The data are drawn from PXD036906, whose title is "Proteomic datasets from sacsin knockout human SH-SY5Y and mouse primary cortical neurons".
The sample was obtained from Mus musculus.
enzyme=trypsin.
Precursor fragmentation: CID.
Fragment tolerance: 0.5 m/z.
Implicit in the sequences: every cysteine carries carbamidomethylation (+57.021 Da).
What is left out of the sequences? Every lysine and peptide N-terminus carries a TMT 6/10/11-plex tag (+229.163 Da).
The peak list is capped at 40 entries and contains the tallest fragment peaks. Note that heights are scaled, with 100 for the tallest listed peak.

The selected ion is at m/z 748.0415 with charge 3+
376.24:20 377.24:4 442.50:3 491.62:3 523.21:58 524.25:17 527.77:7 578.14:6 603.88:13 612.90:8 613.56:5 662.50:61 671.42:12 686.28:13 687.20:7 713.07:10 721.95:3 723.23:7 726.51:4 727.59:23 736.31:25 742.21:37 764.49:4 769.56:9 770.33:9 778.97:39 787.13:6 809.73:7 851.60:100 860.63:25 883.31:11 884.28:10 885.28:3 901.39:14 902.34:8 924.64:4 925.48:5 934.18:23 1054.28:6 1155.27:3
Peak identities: y1 +K = 376.24; y2 +F = 523.21; y3 +Y = 686.28; y5 +NT = 901.39; b7 = 1054.28; b7++ = 527.77; b8 +T = 1155.27; b10++ +SV = 671.42; b12++ +NT = 778.97; b13++ +Y = 860.63; b14++ +F = 934.18; b9-H2O++ = 612.90; b10-H2O++ = 662.50; b13-H2O++ = 851.60; y13++ or y5-H2O = 883.31; p-H2O+++ = 742.21; y1 13C = 377.24; y2 13C = 524.25; y3 13C = 687.20; y5 13C = 902.34
Top candidate: SCTFDDVTSVNTYFK (0.99)
Mods: only the fixed ones | Error: -0.1 ppm | Intensity explained: 75% | Backbone bonds with an ion: 6 of 14 | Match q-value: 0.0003 | From protein: Synaptic vesicle glycoprotein 2C (Sv2c, Q69ZS6) | Measured neutral mass: 2241.103 Da | Order taken from the database: S1-V7, S9-V10, N11-T12